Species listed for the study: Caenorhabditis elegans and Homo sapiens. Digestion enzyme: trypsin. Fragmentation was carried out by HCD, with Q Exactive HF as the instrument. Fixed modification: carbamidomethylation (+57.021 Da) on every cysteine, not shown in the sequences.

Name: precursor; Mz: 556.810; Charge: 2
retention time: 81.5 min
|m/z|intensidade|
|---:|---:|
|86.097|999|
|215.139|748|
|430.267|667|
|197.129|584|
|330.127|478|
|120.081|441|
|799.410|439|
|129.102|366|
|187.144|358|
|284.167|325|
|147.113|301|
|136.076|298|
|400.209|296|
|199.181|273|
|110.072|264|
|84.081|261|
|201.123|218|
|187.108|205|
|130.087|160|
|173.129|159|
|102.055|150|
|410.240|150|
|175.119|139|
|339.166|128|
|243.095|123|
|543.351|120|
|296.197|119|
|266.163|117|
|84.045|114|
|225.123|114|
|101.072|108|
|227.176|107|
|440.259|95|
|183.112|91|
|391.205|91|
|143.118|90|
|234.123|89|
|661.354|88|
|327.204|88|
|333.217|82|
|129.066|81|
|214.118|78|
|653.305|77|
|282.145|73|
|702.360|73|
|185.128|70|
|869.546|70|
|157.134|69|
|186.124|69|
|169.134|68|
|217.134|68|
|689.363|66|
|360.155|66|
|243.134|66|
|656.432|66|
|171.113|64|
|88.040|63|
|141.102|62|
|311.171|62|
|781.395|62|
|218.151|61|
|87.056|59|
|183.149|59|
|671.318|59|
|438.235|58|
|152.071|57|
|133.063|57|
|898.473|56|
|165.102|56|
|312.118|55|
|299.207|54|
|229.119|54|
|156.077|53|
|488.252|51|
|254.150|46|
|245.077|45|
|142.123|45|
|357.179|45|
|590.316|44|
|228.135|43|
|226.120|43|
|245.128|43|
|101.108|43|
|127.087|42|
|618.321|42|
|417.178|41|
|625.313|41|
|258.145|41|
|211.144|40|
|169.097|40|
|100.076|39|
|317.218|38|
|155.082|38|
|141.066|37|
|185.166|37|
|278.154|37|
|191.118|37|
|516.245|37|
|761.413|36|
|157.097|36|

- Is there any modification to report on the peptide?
  Modifications to report: none.

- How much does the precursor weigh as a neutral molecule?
  With 1.00728 as the proton mass, (m/z − 1.00728) × 2 = 1111.605 Da.

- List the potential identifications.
  LTVPFDGVHK [99%]

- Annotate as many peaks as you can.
  immonium L/I = 86.097, b2+ = 215.139, b2-H2O+ = 197.129, immonium F = 120.081, y7+ = 799.410, y1-H2O+ = 129.102, a2+ = 187.144, y2+ = 284.167, y1+ = 147.113, y7++ = 400.209, immonium H = 110.072, immonium K-NH3 = 84.081, TV internal = 201.123, y1-NH3+ = 130.087, TV-CO internal = 173.129, b3-H2O+ = 296.197, y2-H2O+ = 266.163, y4+ = 440.259, TV-H2O internal = 183.112, y7-H2O++ = 391.205, PFDGVH internal = 653.305, y6+ = 702.360, PF-CO internal = 217.134, PFD internal = 360.155, immonium D = 88.040, y7-H2O+ = 781.395, y8+ = 898.473, PF internal = 245.128, immonium K = 101.108, PFDG internal = 417.178, PFDGV internal = 516.245, GV internal = 157.097

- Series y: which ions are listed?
  y1, y2, y4, y6, y7 and y8.

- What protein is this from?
  Nicotinic receptor-associated protein 4 (nra-4, H2KYE0, Caenorhabditis elegans), residues 610 to 619.

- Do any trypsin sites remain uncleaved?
  No, none.

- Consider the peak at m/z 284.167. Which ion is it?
  That's y2+ at m/z 284.167, in other words the last 2 residues (HK), charge 1+.